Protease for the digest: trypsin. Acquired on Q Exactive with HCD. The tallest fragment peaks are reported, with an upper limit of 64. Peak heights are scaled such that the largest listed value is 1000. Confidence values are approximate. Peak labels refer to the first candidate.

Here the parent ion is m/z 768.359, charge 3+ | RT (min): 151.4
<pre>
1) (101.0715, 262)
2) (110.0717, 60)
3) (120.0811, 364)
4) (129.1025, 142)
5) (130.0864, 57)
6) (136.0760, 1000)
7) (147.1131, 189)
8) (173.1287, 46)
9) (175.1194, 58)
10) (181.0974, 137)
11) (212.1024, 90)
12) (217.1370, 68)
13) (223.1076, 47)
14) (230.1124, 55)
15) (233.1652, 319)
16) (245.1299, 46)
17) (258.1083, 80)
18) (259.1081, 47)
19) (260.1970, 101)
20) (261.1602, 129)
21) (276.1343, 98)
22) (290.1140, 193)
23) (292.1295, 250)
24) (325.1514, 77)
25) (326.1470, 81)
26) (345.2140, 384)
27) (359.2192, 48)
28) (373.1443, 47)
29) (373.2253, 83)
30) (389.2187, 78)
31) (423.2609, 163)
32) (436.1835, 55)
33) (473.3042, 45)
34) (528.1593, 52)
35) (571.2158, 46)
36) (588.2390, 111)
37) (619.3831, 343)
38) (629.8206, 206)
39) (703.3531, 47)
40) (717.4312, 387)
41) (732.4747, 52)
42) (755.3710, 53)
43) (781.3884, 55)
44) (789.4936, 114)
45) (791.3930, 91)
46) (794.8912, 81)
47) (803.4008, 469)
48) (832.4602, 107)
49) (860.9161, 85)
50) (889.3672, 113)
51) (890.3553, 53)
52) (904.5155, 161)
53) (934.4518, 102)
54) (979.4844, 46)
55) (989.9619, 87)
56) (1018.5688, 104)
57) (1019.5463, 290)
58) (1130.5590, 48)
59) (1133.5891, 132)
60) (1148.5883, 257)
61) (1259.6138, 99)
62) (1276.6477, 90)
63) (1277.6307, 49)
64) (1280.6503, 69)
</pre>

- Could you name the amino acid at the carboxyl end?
  K = lysine.

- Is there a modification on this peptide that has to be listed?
  No reportable modification.

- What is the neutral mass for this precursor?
  In daltons, 2302.055, from (m/z − 1.00728) × 3.

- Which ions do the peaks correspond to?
  - 147.1131: y_1 +K
- 345.2140: y_3 +PT
- 473.3042: y_4 +K
- 717.4312: y_6 +PF
- 359.2192: y_6^2
- 832.4602: y_7 +D
- 1018.5688: y_9 +SV
- 1133.5891: y_10 +D
- 1280.6503: y_11 +F
- 803.4008: y_14^2 +PNN
- 860.9161: y_15^2 +D
- 934.4518: y_16^2 +F
- 436.1835: b_4
- 129.1025: y_1-18
- 130.0864: y_1-17
- 794.8912: y_14-17^2
- 989.9619: y_17-17^2
- 290.1140: b_3-18
- 212.1024: internal PN
- 245.1299: internal PF
- 276.1343: internal QF
- 292.1295: internal YQ
- 326.1470: internal PNN
- 373.2253: internal PFK
- 588.2390: internal PNNFD
- 101.0715: immonium Q
- 120.0811: immonium F
- 136.0760: immonium Y

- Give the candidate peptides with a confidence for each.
  GSYQFDPNNFDSVDPFKPTK (very strong)

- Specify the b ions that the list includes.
  b4.

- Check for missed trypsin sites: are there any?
  No site was missed.

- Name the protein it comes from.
  Transforming acidic coiled-coil-containing protein C-terminal domain-containing protein (A0A8V0Z0N0, Gallus gallus), residues 258 to 277 (other genes whose proteins hold it: 1).